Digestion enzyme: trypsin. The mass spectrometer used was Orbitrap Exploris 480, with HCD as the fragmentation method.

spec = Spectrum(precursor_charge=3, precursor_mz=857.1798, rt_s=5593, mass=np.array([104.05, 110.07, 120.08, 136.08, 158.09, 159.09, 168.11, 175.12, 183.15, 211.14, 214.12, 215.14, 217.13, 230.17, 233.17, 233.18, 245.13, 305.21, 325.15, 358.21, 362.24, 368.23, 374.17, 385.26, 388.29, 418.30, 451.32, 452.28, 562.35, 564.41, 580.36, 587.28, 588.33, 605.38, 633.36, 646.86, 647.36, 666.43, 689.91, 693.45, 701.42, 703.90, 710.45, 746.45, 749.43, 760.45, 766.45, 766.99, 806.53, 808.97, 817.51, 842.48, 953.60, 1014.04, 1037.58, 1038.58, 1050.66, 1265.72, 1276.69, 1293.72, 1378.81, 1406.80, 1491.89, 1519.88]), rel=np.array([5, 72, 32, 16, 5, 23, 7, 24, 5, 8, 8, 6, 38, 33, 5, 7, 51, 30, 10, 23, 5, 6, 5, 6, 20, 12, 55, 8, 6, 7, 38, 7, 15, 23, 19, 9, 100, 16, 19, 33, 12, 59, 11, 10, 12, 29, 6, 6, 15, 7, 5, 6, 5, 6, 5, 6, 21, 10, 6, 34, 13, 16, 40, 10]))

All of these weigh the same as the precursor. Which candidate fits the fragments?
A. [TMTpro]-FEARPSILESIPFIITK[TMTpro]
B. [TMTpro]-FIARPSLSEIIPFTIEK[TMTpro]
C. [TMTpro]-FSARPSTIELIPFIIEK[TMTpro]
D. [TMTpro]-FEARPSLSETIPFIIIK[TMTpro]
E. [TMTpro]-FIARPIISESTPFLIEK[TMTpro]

C
Matched b and y ions: 2 for A, 5 for B, 15 for C, 3 for D and 10 for E.

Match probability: 0.99
Fragment assignments:
120.08  F immonium
183.15  internal IP-CO
211.14  internal IP
215.14  internal TI
217.13  internal PF-CO
245.13  internal PF
305.21  tag ion
358.21  internal IPF
451.32  y1
452.28  b1
562.35  y2-H2O
580.36  y2
647.36  b9++
693.45  y3
703.90  b10++
749.43  b4-NH3
760.45  b11++
766.45  b4
806.53  y4
808.97  b12++
953.60  y5
1050.66  y6
1265.72  a9
1276.69  b9-NH3
1293.72  b9
1378.81  a10
1406.80  b10
1491.89  a11
1519.88  b11